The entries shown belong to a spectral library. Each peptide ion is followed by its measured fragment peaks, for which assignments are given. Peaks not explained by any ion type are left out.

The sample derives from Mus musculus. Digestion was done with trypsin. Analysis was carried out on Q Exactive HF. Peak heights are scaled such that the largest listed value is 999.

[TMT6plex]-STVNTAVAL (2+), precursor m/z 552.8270
ion 631.3613: 999 [b4]
ion 517.3184: 894 [b3]
ion 732.4088: 766 [b5]
ion 714.3984: 688 [b5-H2O]
ion 418.2497: 510 [b2]
ion 803.4460: 461 [b6]
ion 230.1702: 386 [cleaved tag]
ion 198.0874: 312 [internal-NT-H2O]
ion 704.4140: 298 [a5]
ion 132.1021: 285 [y1]
ion 203.1392: 219 [y2]
ion 775.4512: 184 [a6]
ion 489.3236: 182 [a3]
ion 317.2021: 132 [b1]
ion 143.1181: 128 [internal-AV-CO]
ion 785.4357: 120 [b6-H2O]
ion 171.1129: 97 [internal-AV]
ion 499.3080: 84 [b3-H2O]
ion 603.3660: 82 [a4]
ion 400.2393: 72 [b2-H2O]
ion 216.0980: 69 [internal-NT]
ion 390.2545: 62 [a2]
ion 902.5139: 30 [b7]
ID confidence: 99%

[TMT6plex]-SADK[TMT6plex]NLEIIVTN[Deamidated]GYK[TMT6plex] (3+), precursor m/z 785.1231
ion 608.8507: 999 [b7(2+)]
ion 230.1703: 961 [cleaved tag]
ion 596.3608: 639 [y3]
ion 376.2758: 378 [y1]
ion 665.3928: 308 [b8(2+)]
ion 503.2663: 227 [b3]
ion 812.4356: 204 [y5]
ion 487.7874: 203 [b5(2+)]
ion 544.3294: 164 [b6(2+)]
ion 711.3883: 154 [y4]
ion 721.9345: 123 [b9(2+)]
ion 539.3391: 70 [y2]
ion 911.5007: 67 [y6]
ion 1216.6927: 60 [b7]
ion 317.2018: 55 [b1]
ion 136.0759: 55 [immonium Y]
ion 714.4353: 50 [internal-K[TMT6plex]NLE]
ion 600.3396: 39 [b7-NH3(2+)]
ion 243.1336: 37 [internal-LE]
ion 974.5685: 35 [b5]
ion 794.4230: 33 [y5-H2O]
ion 657.3795: 21 [b8-NH3(2+)+i]
ion 201.1235: 20 [internal-VT]
ion 360.2445: 20 [a2]
ion 388.2383: 19 [b2]
ion 893.4935: 18 [y6-H2O]
ion 1024.5869: 17 [y7]
ion 656.8829: 16 [b8-NH3(2+)]
ID confidence: 99%

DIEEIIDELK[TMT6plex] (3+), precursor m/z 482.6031
ion 376.2754: 999 [y1]
ion 201.1234: 917 [a2]
ion 229.1183: 373 [b2]
ion 259.0926: 356 [internal-EE]
ion 489.3599: 263 [y2]
ion 358.1609: 249 [b3]
ion 230.1700: 209 [cleaved tag]
ion 487.2033: 196 [b4]
ion 241.0818: 151 [internal-EE-H2O]
ion 231.0972: 150 [internal-EE-CO]
ion 733.4297: 139 [y4]
ion 618.4019: 52 [y3]
ID confidence: 99%

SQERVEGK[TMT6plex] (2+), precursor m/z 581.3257
ion 230.1704: 999 [cleaved tag]
ion 433.2976: 992 [y2]
ion 216.0979: 920 [b2]
ion 562.3402: 857 [y3]
ion 661.4088: 550 [y4]
ion 729.3531: 352 [b6]
ion 501.2423: 329 [b4]
ion 376.2752: 322 [y1]
ion 544.3297: 276 [y3-H2O]
ion 409.2580: 261 [y5(2+)]
ion 345.1403: 125 [b3]
ion 701.3572: 122 [a6]
ion 800.4829: 110 [y5-NH3]
ion 572.3179: 97 [prec-H2O(2+)]
ion 328.1136: 94 [b3-NH3]
ion 473.2464: 90 [a4]
ion 484.2155: 88 [b4-NH3]
ion 199.0714: 76 [b2-NH3]
ID confidence: 99%

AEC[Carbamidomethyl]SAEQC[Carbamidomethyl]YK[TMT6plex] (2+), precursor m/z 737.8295
ion 230.1716: 999 [cleaved tag]
ion 133.0439: 759 [immonium C(cam)]
ion 376.2779: 734 [y1]
ion 699.3740: 494 [y3]
ion 539.3427: 476 [y2]
ion 201.0883: 424 [b2]
ion 173.0932: 403 [a2]
ion 301.0980: 335 [internal-C[Carbamidomethyl]SA-H2O]
ion 319.1088: 266 [internal-C[Carbamidomethyl]SA]
ion 827.4321: 226 [y4]
ion 361.1195: 162 [b3]
ion 810.4072: 147 [y4-NH3]
ion 956.4764: 125 [y5]
ion 448.1524: 57 [b4]
ion 329.1472: 52 [internal-AEQ]
ion 809.4230: 43 [y4-H2O]
ion 1027.5177: 41 [y6]
ion 136.0766: 37 [immonium Y]
ion 430.1418: 34 [b4-H2O]
ion 938.4645: 32 [y5-H2O]
ID confidence: 99%

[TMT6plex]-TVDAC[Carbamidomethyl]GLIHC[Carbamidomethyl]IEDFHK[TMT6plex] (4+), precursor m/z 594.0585
ion 230.1701: 999 [cleaved tag]
ion 376.2754: 863 [y1]
ion 120.0810: 765 [immonium F]
ion 545.3131: 458 [b3]
ion 257.1708: 314 [y2(2+)]
ion 833.4025: 276 [b6]
ion 946.4858: 255 [b7]
ion 513.3345: 224 [y2]
ion 616.3503: 141 [b4]
ion 430.2866: 134 [b2]
ion 331.2176: 127 [b1]
ion 1059.5713: 106 [b8]
ion 660.4035: 85 [y3]
ion 918.4908: 76 [a7]
ion 776.3806: 74 [b5]
ion 411.1802: 73 [internal-IHC[Carbamidomethyl]]
ion 904.4717: 69 [y5]
ion 133.0431: 62 [immonium C(cam)]
ID confidence: 99%